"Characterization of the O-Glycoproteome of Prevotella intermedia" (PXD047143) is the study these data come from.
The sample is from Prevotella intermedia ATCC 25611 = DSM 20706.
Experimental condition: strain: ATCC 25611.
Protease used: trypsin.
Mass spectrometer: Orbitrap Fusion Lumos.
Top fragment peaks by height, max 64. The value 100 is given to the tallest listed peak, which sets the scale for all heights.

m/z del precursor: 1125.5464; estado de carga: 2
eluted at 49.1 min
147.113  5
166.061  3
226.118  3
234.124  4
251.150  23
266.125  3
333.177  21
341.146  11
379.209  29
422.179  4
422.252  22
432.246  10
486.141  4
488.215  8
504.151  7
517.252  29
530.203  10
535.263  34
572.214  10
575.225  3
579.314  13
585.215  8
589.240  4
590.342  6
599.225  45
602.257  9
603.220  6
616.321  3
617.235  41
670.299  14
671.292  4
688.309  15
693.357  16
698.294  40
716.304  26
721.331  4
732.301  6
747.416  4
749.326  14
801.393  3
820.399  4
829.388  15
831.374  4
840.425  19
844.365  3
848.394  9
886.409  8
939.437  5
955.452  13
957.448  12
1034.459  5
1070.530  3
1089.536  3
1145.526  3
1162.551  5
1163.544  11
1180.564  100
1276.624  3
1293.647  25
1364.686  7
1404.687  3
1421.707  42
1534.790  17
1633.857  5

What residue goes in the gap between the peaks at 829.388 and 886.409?
Observed difference: 57.021. Matching residue: glycine (G). Residue mass: 57.021.

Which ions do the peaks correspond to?
147.11 y_1 | 333.18 y_3 | 432.25 y_4 | 579.31 y_5 | 693.36 y_6 | 840.43 y_7 | 955.45 y_8 | 1180.56 y_10 | 1293.65 y_11 | 1364.69 y_12 | 1421.71 y_13 | 1534.79 y_14 | 1633.86 y_15 | 251.15 b_2 | 379.21 b_3 | 530.20 b_4 | 617.24 b_5 | 716.30 b_6 | 829.39 b_7 | 886.41 b_8 | 957.45 b_9 | 1070.53 b_10 | 1162.55 y_10-H2O | 1163.54 y_10-NH3 | 1276.62 y_11-NH3 | 1404.69 y_13-NH3 | 599.23 b_5-H2O | 698.29 b_6-H2O | 939.44 b_9-H2O | 589.24 a_5 | 688.31 a_6 | 801.39 a_7 | 226.12 PQ internal | 266.13 HQ internal | 341.15 PQD internal | 488.22 PQDF internal | 504.15 HQC(triox)S internal | 602.26 PQDFN internal | 749.33 PQDFNF internal

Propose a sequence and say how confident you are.
IHQC(triox)SVIGALPQDFNFVGEK - 0.90